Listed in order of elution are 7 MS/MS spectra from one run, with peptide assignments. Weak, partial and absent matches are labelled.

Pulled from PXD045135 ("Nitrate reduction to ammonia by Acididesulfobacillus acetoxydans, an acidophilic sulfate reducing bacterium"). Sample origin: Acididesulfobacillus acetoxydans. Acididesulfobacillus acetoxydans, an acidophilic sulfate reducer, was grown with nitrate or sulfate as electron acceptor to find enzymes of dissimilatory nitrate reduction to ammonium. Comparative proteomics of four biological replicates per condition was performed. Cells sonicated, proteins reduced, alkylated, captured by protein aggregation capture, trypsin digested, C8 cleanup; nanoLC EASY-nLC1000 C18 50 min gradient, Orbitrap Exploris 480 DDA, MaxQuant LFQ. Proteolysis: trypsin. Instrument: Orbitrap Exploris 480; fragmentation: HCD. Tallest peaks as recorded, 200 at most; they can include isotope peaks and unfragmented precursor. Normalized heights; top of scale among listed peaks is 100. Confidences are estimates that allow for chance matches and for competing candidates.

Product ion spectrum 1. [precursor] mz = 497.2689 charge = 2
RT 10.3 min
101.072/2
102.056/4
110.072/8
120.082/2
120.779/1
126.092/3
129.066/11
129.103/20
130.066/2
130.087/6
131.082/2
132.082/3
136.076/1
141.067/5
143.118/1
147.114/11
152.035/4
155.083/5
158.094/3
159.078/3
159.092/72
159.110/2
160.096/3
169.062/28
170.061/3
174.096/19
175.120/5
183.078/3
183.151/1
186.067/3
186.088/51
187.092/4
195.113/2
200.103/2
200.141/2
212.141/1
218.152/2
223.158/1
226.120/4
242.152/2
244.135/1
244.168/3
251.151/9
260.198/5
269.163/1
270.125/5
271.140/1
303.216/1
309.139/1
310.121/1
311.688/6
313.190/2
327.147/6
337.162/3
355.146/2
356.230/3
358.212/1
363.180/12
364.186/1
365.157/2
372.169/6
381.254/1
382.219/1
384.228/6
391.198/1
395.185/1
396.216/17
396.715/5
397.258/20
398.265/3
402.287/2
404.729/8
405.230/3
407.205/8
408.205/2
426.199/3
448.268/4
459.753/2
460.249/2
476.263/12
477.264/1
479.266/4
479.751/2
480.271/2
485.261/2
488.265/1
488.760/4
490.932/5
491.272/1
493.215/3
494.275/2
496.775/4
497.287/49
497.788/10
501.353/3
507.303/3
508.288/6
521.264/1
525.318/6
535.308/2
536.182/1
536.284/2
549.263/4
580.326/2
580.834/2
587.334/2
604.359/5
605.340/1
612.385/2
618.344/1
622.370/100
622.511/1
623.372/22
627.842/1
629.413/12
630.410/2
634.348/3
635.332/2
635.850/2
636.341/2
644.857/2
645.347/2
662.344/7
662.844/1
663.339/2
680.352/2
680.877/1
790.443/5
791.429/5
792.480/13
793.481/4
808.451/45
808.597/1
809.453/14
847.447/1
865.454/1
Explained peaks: {"622.370": "y5", "159.092": "immonium W", "186.088": "b2", "808.451": "y6", "169.062": "b2-NH3", "623.372": "y5 isotope", "129.103": "y1-H2O", "397.258": "y3", "396.216": "y6-NH3++", "809.453": "y6 isotope", "363.180": "PQH internal", "476.263": "PQHL internal", "147.114": "y1", "251.151": "HL internal", "404.729": "y6++", "110.072": "immonium H", "525.318": "y4", "130.087": "y1-NH3", "311.688": "y5++", "372.169": "b3", "508.288": "y4-NH3", "260.198": "y2", "791.429": "y6-NH3", "396.715": "y6-NH3++ isotope", "226.120": "PQ internal", "488.760": "precursor-NH3++", "187.092": "b2 isotope", "549.263": "WPQH internal", "158.094": "a2", "160.096": "immonium W isotope", "507.303": "y4-H2O", "398.265": "y3 isotope", "405.230": "y6++ isotope", "460.249": "y7-NH3++", "101.072": "immonium Q", "355.146": "b3-NH3", "605.340": "y5-NH3", "223.158": "HL-CO internal", "488.265": "precursor-H2O++", "364.186": "PQH internal isotope", "477.264": "PQHL internal isotope"}
Match: GQWPQHLK
Reliability: 0.99
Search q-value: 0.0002
Taxon: Acididesulfobacillus acetoxydans
Measured neutral mass: 992.523 Da

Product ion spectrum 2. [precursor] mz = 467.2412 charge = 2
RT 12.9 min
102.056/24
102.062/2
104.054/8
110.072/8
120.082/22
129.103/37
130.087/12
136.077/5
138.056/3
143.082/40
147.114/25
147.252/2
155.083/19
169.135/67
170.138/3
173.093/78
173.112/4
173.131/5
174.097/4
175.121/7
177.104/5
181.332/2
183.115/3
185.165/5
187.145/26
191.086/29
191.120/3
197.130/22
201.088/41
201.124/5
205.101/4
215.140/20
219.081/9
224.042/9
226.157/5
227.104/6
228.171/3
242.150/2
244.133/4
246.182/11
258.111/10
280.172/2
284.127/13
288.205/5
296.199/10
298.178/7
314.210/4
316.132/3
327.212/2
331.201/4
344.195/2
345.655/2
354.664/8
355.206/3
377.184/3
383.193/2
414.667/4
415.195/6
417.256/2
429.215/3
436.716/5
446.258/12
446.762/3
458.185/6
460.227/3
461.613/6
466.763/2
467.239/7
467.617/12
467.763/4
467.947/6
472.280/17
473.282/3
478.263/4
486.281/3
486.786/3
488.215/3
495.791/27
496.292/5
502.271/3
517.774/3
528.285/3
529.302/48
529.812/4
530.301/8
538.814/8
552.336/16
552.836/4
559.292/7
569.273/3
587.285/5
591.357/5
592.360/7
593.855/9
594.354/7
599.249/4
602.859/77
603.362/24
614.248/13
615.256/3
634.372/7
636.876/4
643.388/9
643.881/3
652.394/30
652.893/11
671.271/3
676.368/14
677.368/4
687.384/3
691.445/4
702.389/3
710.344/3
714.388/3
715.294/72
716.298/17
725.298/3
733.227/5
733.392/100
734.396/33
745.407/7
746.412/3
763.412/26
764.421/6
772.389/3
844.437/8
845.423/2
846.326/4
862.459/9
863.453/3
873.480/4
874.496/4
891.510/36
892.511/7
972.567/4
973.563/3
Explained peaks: {"733.392": "y7", "173.093": "a2", "529.302": "y5", "201.088": "b2", "129.103": "y1-H2O", "734.396": "y7 isotope", "147.114": "y1", "102.056": "immonium E", "120.082": "immonium F", "472.280": "y4", "676.368": "y6", "284.127": "GPE internal", "130.087": "y1-NH3", "246.182": "y2", "258.111": "b3", "530.301": "y5 isotope", "467.239": "precursor++", "677.368": "y6 isotope", "174.097": "a2 isotope", "473.282": "y4 isotope", "228.171": "y2-H2O", "383.193": "GPEV internal"}
Match: AEGFGPEVK
Reliability: 0.99
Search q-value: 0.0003
Taxon: Acididesulfobacillus acetoxydans
Measured neutral mass: 932.468 Da
Likely interfering peptide: PVTLVKERFPSK (3+, m/z 467.62): b2 197.130, b3 298.178, y3 331.201, y5 634.372, y6 763.412, y7 891.510

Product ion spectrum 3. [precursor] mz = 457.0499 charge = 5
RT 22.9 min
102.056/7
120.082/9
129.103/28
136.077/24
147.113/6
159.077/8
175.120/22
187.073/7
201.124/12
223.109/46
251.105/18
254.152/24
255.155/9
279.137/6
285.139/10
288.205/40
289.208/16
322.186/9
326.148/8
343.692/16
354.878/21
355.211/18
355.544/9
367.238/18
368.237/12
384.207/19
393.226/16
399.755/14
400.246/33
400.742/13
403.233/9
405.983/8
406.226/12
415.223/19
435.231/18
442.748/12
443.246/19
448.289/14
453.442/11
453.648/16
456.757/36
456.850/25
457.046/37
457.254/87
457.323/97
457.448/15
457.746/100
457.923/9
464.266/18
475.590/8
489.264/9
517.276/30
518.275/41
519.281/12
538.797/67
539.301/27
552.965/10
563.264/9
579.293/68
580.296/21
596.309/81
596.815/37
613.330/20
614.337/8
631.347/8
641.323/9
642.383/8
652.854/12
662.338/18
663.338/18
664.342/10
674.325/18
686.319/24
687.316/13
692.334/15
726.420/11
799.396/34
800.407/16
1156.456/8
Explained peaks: {"596.309": "y10++", "538.797": "y9++", "457.046": "precursor^5", "596.815": "y10++ isotope", "539.301": "y9++ isotope", "136.077": "immonium Y", "175.120": "y1", "415.223": "y4-NH3", "453.648": "precursor-NH3^5", "399.755": "y7++", "652.854": "y11++", "453.442": "precursor-H2O^5", "489.264": "b8++", "642.383": "y6", "102.056": "immonium E"}
Match: RKENGKYTLDYDRPLSIGR
Reliability: 0.90
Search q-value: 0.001
Taxon: Acididesulfobacillus acetoxydans
Measured neutral mass: 2280.213 Da

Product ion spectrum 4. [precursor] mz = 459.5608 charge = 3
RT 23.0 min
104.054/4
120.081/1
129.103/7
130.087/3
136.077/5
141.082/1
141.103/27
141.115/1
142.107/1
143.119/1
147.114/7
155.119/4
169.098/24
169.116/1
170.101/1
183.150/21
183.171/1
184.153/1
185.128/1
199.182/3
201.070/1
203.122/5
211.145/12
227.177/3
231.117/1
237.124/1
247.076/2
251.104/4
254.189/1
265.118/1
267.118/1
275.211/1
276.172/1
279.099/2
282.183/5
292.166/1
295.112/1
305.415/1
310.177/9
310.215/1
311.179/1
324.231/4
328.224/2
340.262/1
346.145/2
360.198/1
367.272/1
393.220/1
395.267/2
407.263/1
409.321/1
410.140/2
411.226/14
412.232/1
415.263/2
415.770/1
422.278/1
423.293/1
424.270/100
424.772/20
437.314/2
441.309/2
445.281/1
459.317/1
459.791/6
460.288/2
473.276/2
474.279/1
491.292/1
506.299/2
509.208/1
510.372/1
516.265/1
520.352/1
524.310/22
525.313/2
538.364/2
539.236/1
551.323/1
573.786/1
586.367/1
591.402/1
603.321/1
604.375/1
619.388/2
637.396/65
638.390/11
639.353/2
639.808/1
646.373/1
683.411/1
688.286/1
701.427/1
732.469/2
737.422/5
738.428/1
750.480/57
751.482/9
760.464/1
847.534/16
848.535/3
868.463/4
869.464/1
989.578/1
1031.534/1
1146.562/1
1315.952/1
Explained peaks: {"129.103": "y1-H2O", "147.114": "y1", "737.422": "y6", "136.077": "immonium Y", "203.122": "a2", "868.463": "y7", "104.054": "immonium M", "130.087": "y1-NH3", "346.145": "b3", "869.464": "y7 isotope", "422.278": "y3", "738.428": "y6 isotope", "1031.534": "y8", "1146.562": "y9", "509.208": "b4", "551.323": "y4", "573.786": "y9++", "516.265": "y8++", "120.081": "immonium F", "231.117": "b2", "275.211": "y2"}
Match: VMDYMVSEFKK
Reliability: 0.90
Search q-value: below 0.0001
Taxon: Acididesulfobacillus acetoxydans
Measured neutral mass: 1375.661 Da
Likely interfering peptide: APILLTYK (2+, m/z 459.79): b2 169.098, b3 282.183, y2 310.177, b4 395.267, y3 411.226, y4 524.310, y5 637.396, y6 750.480, y7 847.534

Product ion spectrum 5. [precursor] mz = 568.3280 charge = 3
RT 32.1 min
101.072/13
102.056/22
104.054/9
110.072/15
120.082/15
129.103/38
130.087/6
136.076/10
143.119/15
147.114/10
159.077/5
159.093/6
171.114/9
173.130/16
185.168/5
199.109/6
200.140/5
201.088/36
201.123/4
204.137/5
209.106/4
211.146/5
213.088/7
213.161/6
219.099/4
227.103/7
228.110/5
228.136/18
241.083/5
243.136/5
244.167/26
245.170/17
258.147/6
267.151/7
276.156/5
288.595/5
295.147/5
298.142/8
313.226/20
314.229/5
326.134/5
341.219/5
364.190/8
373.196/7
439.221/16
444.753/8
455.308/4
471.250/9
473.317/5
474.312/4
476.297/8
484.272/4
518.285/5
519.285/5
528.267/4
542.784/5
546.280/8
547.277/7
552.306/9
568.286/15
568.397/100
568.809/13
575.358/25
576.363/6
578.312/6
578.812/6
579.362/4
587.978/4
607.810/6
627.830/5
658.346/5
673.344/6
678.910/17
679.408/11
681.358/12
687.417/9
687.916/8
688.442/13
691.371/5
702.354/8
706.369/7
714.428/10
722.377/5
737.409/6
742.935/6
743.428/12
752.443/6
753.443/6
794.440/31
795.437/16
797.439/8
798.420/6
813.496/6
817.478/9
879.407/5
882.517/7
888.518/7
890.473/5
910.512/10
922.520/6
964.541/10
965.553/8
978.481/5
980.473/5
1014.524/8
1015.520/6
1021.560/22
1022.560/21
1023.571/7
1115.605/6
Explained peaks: {"201.088": "y2-H2O", "575.358": "b5", "102.056": "immonium E", "313.226": "b3", "678.910": "b12++", "688.442": "b6", "101.072": "immonium Q", "679.408": "b12++ isotope", "136.076": "immonium Y", "817.478": "b7", "476.297": "b4", "797.439": "y7-H2O", "702.354": "y6", "888.518": "b8", "742.935": "b13++", "798.420": "y7-NH3", "576.363": "b5 isotope", "722.377": "y13-H2O++", "314.229": "b3 isotope", "219.099": "y2", "579.362": "b10++"}
Match: KLAYVLEAIRQAQEA
Reliability: 0.99
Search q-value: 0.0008
Taxon: Acididesulfobacillus acetoxydans
Measured neutral mass: 1701.962 Da

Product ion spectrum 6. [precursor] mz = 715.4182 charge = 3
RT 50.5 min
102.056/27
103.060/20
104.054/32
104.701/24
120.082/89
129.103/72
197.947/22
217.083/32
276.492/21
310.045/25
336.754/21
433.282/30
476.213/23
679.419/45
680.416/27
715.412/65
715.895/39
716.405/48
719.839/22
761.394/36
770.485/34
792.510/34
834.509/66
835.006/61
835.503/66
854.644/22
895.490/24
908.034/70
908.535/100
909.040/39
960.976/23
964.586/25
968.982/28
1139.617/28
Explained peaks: {"908.535": "y16++ isotope", "120.082": "immonium F", "908.034": "y16++", "834.509": "y15++", "835.503": "y15++ 2nd isotope", "835.006": "y15++ isotope", "909.040": "y16++ 2nd isotope", "770.485": "y13++", "217.083": "b2", "102.056": "immonium E", "964.586": "y17++"}
Match: TDLFGAEFLLARPLLQAIR
Reliability: 0.60
Measured neutral mass: 2143.233 Da

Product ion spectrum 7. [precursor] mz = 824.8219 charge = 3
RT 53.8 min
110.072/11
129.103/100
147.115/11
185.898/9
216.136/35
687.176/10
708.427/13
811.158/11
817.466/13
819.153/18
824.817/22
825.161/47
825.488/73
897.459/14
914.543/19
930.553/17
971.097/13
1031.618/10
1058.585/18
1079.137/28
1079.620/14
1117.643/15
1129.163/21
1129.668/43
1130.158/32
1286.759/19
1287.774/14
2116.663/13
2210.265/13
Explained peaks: {"129.103": "y1-H2O", "1129.668": "y21++ isotope", "216.136": "b2", "824.817": "precursor+++", "1129.163": "y21++", "1286.759": "y12", "819.153": "precursor-NH3+++", "1058.585": "b10", "930.553": "y8", "2210.265": "b21-NH3", "817.466": "y7", "147.115": "y1"}
Match: SKTSEIIEAVKGLSVLELSELVK
Reliability: 0.90
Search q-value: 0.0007
Taxon: Acididesulfobacillus acetoxydans
Measured neutral mass: 2471.444 Da